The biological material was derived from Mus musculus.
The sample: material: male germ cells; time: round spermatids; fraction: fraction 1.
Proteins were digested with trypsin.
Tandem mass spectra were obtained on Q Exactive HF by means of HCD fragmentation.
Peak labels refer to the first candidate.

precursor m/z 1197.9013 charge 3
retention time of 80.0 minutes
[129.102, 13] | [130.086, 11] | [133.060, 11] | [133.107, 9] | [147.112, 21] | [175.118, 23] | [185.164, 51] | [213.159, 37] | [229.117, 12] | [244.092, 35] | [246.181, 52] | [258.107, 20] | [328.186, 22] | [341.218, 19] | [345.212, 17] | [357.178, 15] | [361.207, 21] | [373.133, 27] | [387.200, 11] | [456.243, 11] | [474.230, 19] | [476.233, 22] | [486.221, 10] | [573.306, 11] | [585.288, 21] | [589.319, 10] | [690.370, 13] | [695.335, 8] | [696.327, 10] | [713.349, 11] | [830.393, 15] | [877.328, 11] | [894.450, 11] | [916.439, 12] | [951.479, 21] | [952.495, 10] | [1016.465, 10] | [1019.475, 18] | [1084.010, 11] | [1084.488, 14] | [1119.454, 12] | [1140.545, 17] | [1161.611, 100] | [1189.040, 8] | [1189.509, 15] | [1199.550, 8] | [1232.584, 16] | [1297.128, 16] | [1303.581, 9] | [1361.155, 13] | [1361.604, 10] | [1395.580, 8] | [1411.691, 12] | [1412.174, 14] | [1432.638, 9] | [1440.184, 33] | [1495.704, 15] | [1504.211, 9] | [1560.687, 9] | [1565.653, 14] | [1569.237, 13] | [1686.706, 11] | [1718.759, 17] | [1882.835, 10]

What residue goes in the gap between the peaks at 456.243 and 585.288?
Observed 129.045, residue mass 129.043, matched to glutamate (E).

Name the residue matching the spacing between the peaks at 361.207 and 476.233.
Taking the difference yields 115.026, in agreement with aspartate (D), residue mass 115.027.

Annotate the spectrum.
| m/z | ion |
|---|---|
| 147.112 | y1+ +K |
| 246.181 | y2+ +V |
| 361.207 | y3+ +D |
| 476.233 | y4+ +D |
| 589.319 | y5+ +I |
| 690.370 | y6+ +T |
| 894.450 | y8+ +GF |
| 951.479 | y9+ +G |
| 1161.611 | y11+ +PL |
| 1019.475 | y18++ |
| 1084.010 | y19++ +E |
| 1140.545 | y20++ +L |
| 1232.584 | y22++ +AL |
| 1297.128 | y23++ +E |
| 1361.155 | y24++ +Q |
| 1411.691 | y25++ +T |
| 1440.184 | y26++ +G |
| 1504.211 | y27++ +Q |
| 213.159 | b2+ +VL |
| 328.186 | b3+ +D |
| 456.243 | b4+ +Q |
| 585.288 | b5+ +E |
| 713.349 | b6+ +Q |
| 1199.550 | b11+ |
| 129.102 | y1-H2O+ |
| 130.086 | y1-NH3+ |
| 1495.704 | y27-NH3++ |
| 695.335 | b6-H2O+ |
| 696.327 | b6-NH3+ |
| 185.164 | a2+ |
| 229.117 | internal LD |
| 244.092 | internal DQ |
| 258.107 | internal QE |
| 357.178 | internal LDQ |
| 373.133 | internal DQE |
| 486.221 | internal LDQE |
| 573.306 | internal PLGGFT |

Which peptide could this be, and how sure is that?
VLDQEQGTQEALLESEMREEDPLGGFTIDDVK
Match confidence: confident, 99%
Runners-up: n/a